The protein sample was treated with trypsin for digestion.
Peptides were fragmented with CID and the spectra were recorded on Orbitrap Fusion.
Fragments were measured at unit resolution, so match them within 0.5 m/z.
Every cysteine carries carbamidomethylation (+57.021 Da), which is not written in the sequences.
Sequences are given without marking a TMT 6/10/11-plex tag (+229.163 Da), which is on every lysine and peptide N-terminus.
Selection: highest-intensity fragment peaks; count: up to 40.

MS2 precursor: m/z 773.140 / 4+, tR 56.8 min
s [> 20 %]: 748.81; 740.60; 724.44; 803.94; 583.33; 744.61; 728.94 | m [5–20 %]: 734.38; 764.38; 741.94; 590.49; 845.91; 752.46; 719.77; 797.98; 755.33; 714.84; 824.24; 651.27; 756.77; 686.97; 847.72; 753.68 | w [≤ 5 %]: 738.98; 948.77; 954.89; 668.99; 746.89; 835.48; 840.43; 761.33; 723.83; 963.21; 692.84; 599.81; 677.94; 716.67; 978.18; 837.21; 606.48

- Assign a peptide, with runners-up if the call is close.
  NLGS[Phospho]PPKS[Phospho]PTHASPQHTQTEK
Assignment confidence: 90%

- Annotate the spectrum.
  - 748.81: precursor-H3PO4++++
- 803.94: y17+++
- 583.33: b4-H3PO4
- 734.38: y4
- 845.91: y13++
- 752.46: b16+++
- 835.48: y5
- 606.48: y3

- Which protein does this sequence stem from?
  Bridge-like lipid transfer protein family member 3B (Bltp3b, A2RSJ4), residues 411 to 431.

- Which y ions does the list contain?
  y3, y4, y5, y13 and y17.

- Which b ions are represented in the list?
  b16.